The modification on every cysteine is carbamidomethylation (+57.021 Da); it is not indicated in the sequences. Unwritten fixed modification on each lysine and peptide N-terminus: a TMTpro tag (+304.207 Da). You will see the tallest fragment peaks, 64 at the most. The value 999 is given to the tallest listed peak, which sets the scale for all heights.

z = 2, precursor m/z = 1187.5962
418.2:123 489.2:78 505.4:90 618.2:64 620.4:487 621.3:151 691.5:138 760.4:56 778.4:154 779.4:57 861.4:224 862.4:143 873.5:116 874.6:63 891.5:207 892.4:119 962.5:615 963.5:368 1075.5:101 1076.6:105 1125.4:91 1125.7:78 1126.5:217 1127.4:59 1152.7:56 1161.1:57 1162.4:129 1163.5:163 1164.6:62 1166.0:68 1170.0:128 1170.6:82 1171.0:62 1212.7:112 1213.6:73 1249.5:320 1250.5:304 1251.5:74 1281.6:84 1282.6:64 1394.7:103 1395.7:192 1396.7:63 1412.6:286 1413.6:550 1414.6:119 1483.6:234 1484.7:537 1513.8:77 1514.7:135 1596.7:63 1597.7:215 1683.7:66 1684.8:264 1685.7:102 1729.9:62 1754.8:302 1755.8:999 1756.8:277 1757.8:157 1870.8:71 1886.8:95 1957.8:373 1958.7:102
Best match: LSDASLAYSSLTGWEEQGR
Estimated confidence: secure
PTMs: only the fixed ones | Chemical formula: C97[13C]7H161N25[15N]2O36 | Error: +0.2 ppm | Intensity explained: 51% | Backbone bonds with an ion: 13 of 18 | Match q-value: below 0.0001
Peak assignments:
418.2 123 b1
489.2 78 y4
505.4 90 b2
618.2 64 y5
620.4 487 b3
621.3 151 b3 M+1
691.5 138 b4
760.4 56 b5-H2O
778.4 154 b5
779.4 57 b5 M+1
861.4 224 y7
862.4 143 y7 M+1
873.5 116 b6-H2O
874.6 63 b6-H2O M+1
891.5 207 b6
892.4 119 b6 M+1
962.5 615 b7
963.5 368 b7 M+1
1075.5 101 y9
1076.6 105 unknown
1125.4 91 b8
1125.7 78 unknown
1126.5 217 unknown
1127.4 59 unknown
1152.7 56 unknown
1161.1 57 unknown
1162.4 129 y10
1163.5 163 unknown
1164.6 62 unknown
1166.0 68 unknown
1170.0 128 unknown
1170.6 82 unknown
1171.0 62 unknown
1212.7 112 b9
1213.6 73 b9 M+1
1249.5 320 y11
1250.5 304 y11 M+1
1251.5 74 unknown
1281.6 84 b10-H2O
1282.6 64 b10-H2O M+1
1394.7 103 b11-H2O
1395.7 192 unknown
1396.7 63 unknown
1412.6 286 y12
1413.6 550 unknown
1414.6 119 unknown
1483.6 234 y13
1484.7 537 unknown
1513.8 77 b12
1514.7 135 unknown
1596.7 63 y14
1597.7 215 unknown
1683.7 66 y15
1684.8 264 unknown
1685.7 102 unknown
1729.9 62 unknown
1754.8 302 y16
1755.8 999 unknown
1756.8 277 unknown
1757.8 157 unknown
1870.8 71 unknown
1886.8 95 unknown
1957.8 373 unknown
1958.7 102 unknown

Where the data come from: The origin of the sample is Streptomyces formicae. Recorded for this sample: material: whole-cell biomass; medium: SFM agar; time: 5 days growth. The protease used was trypsin. Tandem mass spectra were obtained on Orbitrap Eclipse by means of CID fragmentation. Fragment masses are of low resolution, good to about 0.5 m/z.